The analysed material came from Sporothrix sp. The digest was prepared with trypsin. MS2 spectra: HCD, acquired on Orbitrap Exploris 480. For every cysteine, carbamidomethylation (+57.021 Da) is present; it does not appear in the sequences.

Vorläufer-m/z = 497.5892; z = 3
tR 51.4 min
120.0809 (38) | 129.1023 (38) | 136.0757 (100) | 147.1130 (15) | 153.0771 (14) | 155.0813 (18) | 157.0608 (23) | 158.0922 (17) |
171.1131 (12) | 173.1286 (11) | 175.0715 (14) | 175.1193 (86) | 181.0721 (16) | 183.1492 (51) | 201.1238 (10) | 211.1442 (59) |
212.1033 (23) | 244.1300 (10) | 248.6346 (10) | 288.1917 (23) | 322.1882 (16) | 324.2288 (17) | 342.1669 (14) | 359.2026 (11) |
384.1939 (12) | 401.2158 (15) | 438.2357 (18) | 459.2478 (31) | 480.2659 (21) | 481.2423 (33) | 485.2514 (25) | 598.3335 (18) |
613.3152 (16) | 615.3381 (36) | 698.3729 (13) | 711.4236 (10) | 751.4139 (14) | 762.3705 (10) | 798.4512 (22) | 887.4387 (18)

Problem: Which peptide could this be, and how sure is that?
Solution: [Carbamyl]-HIGPGVYDIHSPR, good

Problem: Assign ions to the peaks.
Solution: immonium Y 136.08; y(1) 175.12; internal GPG 212.10; y(7) 887.44; y(1)-17 158.09; b(1) 181.07; a(1) 153.08; b(7)(2+) 384.19; y(3) 359.20; y(4)(2+) 248.63

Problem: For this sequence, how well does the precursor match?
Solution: The calculated m/z is 497.5881, so the error is +2.1 ppm.